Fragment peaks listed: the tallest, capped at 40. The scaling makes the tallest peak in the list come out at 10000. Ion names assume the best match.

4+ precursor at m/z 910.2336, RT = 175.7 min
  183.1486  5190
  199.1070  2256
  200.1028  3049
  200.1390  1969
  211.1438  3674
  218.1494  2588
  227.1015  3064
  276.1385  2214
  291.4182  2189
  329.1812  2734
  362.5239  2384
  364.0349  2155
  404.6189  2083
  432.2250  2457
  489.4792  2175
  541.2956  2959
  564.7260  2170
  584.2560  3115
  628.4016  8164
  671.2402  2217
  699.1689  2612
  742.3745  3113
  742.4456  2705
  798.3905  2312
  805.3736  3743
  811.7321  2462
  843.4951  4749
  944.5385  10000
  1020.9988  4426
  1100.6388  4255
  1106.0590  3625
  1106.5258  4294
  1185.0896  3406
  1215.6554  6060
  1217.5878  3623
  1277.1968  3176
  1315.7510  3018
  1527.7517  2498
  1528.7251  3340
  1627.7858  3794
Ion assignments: 218.1494 [y2] | 628.4016 [y6] | 742.4456 [y7] | 843.4951 [y8] | 944.5385 [y9] | 1100.6388 [y11] | 1215.6554 [y12] | 276.1385 [b2] | 798.3905 [b6] | 1527.7517 [b13] | 1020.9988 [b18^2] | 1106.0590 [b20^2] | 200.1390 [y2-18]
Top hit: M[Oxidation]KFFIDTASLDEIKAANELGVLDGVTTNPSLIAK
P(correct): 90%
Other candidates: none in contention
Formula: C162H265N39O53S; Monoisotopic mass: 3636.8961 Da; Precursor mass error: +2.5 ppm; Explained intensity: 41%; Backbone bonds with an ion: 12 of 33; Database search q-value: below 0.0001; Organism: Chlorobaculum tepidum

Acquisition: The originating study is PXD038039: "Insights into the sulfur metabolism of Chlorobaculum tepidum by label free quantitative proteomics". The origin of the sample is Chlorobaculum tepidum TLS. Experimental condition: material: whole cell lysate; time: 40 hours post incubation. Peptides were generated by digestion with trypsin. Tandem mass spectra were obtained by HCD.